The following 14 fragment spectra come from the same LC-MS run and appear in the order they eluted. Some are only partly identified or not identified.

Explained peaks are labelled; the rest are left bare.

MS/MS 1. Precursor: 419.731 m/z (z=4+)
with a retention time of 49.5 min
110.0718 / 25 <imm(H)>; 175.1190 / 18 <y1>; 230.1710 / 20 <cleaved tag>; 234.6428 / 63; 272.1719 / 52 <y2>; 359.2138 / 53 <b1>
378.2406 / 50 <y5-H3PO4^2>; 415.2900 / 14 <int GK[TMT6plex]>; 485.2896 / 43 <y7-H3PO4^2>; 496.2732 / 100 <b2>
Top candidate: [TMT6plex]-EHLVDGK[TMT6plex]S[Phospho]PR (0.99)

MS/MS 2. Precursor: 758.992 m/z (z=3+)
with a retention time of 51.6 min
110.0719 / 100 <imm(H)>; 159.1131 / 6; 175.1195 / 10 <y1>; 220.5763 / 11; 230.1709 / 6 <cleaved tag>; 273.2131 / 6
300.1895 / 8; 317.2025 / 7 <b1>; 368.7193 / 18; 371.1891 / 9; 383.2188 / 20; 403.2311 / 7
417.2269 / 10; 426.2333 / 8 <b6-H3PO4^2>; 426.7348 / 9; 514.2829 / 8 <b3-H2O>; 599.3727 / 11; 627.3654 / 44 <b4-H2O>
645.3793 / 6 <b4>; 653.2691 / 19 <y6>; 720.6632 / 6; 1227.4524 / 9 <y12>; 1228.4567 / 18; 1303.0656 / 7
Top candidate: [TMT6plex]-SQSLHS[Phospho]VGGTEDDSSC[Carbamidomethyl]GSR (0.50); else [TMT6plex]-SQS[Phospho]LHSVGGTEDDSSC[Carbamidomethyl]GSR (0.40); else something unlisted (0.10)
The fragments leave the site open.

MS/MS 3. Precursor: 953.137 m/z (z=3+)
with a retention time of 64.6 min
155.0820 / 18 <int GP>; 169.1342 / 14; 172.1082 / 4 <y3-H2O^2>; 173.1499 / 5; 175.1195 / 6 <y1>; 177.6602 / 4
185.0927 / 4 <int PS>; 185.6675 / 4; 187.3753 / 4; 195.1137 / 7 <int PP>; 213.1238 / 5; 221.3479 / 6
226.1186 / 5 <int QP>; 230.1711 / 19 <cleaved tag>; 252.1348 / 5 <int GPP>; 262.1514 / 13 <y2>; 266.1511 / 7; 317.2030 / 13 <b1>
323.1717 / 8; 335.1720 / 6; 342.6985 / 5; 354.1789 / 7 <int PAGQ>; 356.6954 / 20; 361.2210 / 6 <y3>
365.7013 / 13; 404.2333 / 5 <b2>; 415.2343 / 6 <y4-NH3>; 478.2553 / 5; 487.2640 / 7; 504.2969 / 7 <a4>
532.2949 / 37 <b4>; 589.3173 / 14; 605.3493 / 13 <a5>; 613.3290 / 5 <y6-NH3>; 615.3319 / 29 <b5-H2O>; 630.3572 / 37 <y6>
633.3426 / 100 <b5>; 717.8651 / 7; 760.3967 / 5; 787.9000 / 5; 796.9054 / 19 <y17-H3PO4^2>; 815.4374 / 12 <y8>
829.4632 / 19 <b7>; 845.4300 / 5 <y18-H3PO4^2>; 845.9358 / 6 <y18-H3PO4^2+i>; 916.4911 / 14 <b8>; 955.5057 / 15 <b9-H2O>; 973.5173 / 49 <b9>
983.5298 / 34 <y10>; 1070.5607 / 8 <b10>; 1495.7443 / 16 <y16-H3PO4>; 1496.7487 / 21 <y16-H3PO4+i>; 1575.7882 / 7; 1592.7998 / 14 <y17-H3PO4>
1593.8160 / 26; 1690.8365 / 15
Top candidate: [TMT6plex]-SSGATPVSGPPPPSASST[Phospho]PAGQPTAVSR (0.65); else [TMT6plex]-SSGATPVSGPPPPSASS[Phospho]TPAGQPTAVSR (0.15); else [TMT6plex]-SSGATPVSGPPPPSAS[Phospho]STPAGQPTAVSR (0.10); else [TMT6plex]-SSGATPVSGPPPPS[Phospho]ASSTPAGQPTAVSR (0.05)
The fragments leave the site open.

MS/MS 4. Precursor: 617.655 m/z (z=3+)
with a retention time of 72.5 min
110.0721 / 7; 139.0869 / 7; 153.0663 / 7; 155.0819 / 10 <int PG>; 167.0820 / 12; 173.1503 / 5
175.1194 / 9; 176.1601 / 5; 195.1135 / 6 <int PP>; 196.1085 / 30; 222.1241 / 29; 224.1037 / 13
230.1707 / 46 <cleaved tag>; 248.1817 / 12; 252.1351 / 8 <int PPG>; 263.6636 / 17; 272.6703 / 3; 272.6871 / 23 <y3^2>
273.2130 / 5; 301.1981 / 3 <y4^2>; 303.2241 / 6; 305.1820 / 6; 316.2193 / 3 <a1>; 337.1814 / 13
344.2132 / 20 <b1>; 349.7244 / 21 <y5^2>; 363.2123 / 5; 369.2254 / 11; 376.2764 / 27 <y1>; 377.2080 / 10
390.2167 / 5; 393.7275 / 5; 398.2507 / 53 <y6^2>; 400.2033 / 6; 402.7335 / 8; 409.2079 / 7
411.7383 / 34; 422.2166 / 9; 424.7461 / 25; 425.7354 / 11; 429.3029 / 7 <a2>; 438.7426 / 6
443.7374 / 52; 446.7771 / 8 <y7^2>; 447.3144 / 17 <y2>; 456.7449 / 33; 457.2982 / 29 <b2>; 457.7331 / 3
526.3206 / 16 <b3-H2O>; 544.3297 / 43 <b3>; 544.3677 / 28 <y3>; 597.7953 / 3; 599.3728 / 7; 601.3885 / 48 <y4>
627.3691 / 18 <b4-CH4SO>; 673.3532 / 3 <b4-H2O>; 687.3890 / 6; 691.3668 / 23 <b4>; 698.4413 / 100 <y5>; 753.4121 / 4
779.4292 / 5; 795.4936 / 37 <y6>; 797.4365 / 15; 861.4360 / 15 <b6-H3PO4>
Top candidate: [TMT6plex]-NLSM[Oxidation]TS[Phospho]PPPGPAK[TMT6plex] (0.70); else [TMT6plex]-NLSM[Oxidation]T[Phospho]SPPPGPAK[TMT6plex] (0.30)
The fragments leave the site open.

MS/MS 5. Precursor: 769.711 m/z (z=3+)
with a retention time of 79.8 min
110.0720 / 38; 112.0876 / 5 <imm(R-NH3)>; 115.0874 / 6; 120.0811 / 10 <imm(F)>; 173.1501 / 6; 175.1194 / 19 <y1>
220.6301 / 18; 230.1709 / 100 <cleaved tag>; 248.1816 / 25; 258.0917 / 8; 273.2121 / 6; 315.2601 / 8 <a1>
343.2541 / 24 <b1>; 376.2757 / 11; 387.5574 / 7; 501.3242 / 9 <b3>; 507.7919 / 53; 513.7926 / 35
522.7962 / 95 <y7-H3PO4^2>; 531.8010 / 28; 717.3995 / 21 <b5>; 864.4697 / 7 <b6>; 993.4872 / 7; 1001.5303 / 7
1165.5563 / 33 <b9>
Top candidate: [TMT6plex]-IASSEFADDPC[Carbamidomethyl]SS[Phospho]VK[TMT6plex]R (0.45); else [TMT6plex]-IASSEFADDPC[Carbamidomethyl]S[Phospho]SVK[TMT6plex]R (0.45)
The fragments leave the site open.

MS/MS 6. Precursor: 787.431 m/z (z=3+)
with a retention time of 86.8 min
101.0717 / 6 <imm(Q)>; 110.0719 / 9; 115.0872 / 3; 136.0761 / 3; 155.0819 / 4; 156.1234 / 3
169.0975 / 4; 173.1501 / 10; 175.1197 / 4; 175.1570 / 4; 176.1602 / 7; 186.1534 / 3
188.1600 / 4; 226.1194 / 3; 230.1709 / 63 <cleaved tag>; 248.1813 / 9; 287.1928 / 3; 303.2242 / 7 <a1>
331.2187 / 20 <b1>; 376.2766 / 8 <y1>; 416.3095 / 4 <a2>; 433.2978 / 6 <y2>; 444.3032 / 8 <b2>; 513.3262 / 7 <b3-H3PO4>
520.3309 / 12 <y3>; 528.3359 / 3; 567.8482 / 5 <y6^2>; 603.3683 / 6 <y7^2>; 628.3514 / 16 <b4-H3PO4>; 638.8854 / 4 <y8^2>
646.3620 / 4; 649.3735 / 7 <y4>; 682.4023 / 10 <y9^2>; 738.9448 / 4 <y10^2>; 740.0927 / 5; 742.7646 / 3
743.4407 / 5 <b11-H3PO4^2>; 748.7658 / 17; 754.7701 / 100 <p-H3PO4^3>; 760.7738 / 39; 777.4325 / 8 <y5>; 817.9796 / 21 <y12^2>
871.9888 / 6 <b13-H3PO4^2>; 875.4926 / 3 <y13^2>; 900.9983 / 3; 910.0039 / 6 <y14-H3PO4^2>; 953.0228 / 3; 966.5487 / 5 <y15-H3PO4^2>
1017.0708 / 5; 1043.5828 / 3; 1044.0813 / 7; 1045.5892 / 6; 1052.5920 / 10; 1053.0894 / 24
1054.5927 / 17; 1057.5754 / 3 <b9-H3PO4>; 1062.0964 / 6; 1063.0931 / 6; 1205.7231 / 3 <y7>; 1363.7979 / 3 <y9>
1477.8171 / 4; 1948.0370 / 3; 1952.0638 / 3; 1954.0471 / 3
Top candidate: [TMT6plex]-TIS[Phospho]DGTISAAK[TMT6plex]QESGK[TMT6plex] (0.90); else [TMT6plex]-TISDGT[Phospho]ISAAK[TMT6plex]QESGK[TMT6plex] (0.10)
The fragments leave the site open.

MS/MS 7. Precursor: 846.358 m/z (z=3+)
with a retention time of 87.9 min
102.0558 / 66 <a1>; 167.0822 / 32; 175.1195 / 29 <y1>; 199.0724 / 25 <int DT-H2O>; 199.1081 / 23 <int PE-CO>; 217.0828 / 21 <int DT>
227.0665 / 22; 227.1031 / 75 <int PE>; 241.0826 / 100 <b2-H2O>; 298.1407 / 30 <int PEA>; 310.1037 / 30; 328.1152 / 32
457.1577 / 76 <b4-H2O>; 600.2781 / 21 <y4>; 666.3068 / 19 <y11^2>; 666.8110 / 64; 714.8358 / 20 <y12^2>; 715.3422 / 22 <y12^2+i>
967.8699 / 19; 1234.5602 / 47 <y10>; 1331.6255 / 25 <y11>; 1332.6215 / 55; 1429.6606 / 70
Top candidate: [Acetyl]-SEDTVPEAAS[Phospho]PPPSQGQHYFDR (0.35); else [Acetyl]-S[Phospho]EDTVPEAASPPPSQGQHYFDR (0.20); else something unlisted (0.45)
The fragments leave the site open.

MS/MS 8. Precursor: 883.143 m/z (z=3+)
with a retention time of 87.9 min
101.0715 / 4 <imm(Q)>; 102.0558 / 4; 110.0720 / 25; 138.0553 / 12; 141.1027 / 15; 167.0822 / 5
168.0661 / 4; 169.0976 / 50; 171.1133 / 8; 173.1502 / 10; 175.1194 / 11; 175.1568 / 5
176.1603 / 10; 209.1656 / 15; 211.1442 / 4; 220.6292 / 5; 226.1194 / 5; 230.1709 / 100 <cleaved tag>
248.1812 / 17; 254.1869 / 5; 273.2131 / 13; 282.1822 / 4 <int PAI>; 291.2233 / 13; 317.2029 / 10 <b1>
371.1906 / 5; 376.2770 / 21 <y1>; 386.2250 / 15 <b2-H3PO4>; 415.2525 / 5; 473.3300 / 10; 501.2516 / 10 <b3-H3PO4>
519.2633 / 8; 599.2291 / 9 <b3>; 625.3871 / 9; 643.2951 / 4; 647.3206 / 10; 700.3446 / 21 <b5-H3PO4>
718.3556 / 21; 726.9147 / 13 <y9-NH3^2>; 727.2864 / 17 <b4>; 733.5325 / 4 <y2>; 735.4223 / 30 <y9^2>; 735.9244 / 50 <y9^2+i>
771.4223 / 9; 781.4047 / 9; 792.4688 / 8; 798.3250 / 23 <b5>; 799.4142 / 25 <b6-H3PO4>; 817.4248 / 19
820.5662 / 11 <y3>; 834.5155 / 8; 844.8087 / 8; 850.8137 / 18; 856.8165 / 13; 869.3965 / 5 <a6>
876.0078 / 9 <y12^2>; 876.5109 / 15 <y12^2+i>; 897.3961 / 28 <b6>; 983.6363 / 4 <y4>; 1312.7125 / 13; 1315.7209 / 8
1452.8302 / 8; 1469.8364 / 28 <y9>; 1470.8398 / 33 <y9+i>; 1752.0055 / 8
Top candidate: [TMT6plex]-SS[Phospho]DQAVPAIPTSNSYSK[TMT6plex]K[TMT6plex] (0.98)

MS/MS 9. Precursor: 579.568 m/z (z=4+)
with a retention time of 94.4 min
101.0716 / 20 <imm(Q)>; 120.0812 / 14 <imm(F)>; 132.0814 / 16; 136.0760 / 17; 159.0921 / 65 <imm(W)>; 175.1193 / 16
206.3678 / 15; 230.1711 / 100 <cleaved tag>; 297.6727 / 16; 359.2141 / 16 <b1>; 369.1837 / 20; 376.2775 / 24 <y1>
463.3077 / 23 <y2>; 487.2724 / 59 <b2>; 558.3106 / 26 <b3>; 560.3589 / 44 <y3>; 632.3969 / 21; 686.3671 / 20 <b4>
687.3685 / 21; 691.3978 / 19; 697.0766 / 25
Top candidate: [TMT6plex]-EQAQWT[Phospho]PTK[TMT6plex]FPSK[TMT6plex] (0.80); else [TMT6plex]-EQAQWTPT[Phospho]K[TMT6plex]FPSK[TMT6plex] (0.20)
The fragments leave the site open.

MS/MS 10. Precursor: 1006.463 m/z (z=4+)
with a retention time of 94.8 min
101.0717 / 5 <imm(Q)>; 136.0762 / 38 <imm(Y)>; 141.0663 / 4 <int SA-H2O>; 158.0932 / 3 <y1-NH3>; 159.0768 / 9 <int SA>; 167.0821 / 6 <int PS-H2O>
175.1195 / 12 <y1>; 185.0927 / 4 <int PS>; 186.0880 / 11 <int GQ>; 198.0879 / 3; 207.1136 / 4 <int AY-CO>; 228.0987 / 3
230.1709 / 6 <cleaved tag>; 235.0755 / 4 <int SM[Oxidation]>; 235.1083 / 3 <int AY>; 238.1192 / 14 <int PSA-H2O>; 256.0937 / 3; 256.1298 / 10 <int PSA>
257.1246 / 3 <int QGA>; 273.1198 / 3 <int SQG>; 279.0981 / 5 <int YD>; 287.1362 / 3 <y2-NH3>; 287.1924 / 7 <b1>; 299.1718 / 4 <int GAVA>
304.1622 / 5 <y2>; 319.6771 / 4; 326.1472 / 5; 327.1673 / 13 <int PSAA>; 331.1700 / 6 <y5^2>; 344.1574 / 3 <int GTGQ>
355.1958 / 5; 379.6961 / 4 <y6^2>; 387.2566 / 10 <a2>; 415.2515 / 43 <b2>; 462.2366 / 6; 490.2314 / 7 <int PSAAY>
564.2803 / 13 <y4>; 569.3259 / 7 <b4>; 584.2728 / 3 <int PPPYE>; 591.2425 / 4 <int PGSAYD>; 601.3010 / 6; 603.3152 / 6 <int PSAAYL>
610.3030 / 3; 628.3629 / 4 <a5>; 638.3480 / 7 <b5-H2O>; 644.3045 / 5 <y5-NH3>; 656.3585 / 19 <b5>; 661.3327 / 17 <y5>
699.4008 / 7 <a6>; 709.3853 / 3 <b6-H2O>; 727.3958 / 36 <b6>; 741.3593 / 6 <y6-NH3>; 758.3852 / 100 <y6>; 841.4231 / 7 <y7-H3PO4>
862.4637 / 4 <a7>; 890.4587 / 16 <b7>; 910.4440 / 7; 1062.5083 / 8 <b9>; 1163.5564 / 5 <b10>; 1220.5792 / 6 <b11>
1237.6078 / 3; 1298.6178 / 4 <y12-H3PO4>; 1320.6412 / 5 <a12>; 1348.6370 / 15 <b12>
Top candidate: [TMT6plex]-GQPGSAYDGTGQPSAAYLSM[Oxidation]SQGAVANANST[Phospho]PPPYER (0.80); else [TMT6plex]-GQPGSAYDGTGQPSAAYLSM[Oxidation]SQGAVANANS[Phospho]TPPPYER (0.10); else something unlisted (0.10)
The fragments leave the site open.

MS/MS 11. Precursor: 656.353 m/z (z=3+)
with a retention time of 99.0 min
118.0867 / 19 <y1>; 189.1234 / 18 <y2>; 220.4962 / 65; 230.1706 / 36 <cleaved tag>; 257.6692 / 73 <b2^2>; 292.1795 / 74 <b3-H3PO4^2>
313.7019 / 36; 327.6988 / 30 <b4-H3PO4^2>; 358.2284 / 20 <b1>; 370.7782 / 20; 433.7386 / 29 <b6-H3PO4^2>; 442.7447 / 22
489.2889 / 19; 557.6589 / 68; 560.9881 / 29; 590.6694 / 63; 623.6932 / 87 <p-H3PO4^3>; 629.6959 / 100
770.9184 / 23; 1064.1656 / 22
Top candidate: [TMT6plex]-QRS[Phospho]APDLK[TMT6plex]ESGAAV (0.98)

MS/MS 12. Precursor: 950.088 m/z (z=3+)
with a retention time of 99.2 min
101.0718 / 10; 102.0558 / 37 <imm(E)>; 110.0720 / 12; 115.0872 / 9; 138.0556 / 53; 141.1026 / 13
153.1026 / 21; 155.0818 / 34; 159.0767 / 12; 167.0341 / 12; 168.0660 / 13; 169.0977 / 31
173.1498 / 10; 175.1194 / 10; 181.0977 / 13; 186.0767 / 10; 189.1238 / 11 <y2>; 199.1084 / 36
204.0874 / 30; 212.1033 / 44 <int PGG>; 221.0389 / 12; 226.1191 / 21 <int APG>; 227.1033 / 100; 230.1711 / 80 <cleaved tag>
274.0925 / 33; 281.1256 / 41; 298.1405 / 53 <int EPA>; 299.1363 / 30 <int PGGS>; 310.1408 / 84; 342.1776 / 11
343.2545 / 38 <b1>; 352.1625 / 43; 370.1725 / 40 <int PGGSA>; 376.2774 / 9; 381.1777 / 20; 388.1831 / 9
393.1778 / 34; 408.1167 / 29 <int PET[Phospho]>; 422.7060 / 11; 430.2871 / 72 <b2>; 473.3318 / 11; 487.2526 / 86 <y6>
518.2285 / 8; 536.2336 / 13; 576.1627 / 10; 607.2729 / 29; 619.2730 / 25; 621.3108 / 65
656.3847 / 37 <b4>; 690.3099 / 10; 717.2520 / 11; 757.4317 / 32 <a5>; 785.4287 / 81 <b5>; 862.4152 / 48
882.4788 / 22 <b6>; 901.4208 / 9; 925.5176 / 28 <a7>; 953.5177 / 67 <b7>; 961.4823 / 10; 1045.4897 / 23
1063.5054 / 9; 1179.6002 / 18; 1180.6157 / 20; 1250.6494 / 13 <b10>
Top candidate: [TMT6plex]-LSPEEPAPEAPET[Phospho]PET[Phospho]PEAPGGSAV (0.90)

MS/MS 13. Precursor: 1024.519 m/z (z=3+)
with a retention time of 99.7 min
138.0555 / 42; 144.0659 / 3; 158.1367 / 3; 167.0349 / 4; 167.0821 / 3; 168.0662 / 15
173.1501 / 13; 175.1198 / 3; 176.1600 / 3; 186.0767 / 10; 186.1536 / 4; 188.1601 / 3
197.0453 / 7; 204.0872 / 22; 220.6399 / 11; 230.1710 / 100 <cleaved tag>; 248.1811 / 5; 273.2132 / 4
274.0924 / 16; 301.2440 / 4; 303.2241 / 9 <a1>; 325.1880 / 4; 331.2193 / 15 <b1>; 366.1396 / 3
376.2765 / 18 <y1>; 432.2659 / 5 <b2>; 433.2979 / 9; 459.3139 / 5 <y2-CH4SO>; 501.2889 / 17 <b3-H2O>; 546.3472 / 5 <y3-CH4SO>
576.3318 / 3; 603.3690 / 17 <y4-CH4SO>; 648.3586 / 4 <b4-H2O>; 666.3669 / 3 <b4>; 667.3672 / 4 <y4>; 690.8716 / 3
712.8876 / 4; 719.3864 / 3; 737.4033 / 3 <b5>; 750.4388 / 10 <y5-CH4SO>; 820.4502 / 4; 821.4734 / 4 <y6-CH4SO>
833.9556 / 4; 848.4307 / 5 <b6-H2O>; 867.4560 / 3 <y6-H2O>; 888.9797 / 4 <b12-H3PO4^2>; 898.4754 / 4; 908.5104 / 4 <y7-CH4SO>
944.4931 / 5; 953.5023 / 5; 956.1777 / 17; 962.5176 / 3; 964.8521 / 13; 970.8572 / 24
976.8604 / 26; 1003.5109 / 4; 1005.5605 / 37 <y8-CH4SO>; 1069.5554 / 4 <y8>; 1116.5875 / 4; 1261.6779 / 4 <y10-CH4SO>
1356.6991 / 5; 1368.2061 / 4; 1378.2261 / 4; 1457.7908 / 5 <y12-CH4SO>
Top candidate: [TMT6plex]-TTSFAES[Phospho]C[Carbamidomethyl]K[TMT6plex]PVQQPSAFGSM[Oxidation]K[TMT6plex] (0.75); else [TMT6plex]-TTS[Phospho]FAESC[Carbamidomethyl]K[TMT6plex]PVQQPSAFGSM[Oxidation]K[TMT6plex] (0.10); else [TMT6plex]-TTSFAESC[Carbamidomethyl]K[TMT6plex]PVQQPS[Phospho]AFGSM[Oxidation]K[TMT6plex] (0.05)
The fragments leave the site open.

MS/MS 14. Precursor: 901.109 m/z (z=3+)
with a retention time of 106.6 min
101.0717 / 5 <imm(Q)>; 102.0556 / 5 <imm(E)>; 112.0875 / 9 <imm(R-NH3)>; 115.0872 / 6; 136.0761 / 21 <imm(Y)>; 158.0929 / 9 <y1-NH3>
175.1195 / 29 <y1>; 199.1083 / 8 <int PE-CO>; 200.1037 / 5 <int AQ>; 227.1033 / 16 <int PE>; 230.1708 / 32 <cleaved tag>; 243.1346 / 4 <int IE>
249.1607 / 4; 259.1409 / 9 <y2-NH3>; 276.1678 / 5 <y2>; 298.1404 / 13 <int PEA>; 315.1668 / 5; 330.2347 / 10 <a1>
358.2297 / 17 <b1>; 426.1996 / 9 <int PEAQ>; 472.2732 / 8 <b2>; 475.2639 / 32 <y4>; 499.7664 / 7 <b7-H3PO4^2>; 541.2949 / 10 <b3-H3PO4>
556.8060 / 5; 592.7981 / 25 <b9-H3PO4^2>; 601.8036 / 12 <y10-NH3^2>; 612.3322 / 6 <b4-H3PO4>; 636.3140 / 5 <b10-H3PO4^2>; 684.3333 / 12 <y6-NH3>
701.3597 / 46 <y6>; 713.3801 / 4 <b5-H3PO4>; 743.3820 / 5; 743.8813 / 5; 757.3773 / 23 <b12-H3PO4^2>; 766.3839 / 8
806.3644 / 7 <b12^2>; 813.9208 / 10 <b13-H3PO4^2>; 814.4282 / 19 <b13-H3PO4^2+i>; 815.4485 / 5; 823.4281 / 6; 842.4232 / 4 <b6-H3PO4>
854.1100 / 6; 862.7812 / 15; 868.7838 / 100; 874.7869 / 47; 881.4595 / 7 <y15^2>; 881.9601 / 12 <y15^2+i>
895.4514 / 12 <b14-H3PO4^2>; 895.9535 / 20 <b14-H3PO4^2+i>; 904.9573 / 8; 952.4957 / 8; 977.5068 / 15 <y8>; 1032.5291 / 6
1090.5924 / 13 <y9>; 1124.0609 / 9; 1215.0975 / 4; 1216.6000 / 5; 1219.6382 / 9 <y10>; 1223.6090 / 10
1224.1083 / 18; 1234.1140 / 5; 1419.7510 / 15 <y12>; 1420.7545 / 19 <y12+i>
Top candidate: [TMT6plex]-QNS[Phospho]ATERADSIEIYIPEAQTR (0.90); else [TMT6plex]-QNSAT[Phospho]ERADSIEIYIPEAQTR (0.10)
The fragments leave the site open.

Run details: The sample analysed here came from Mus musculus. Conditions of this sample: method: TMT labelled, phosphopeptide enrichment, LC-MS/MS. Proteolysis was carried out with trypsin. Dissociation method: HCD.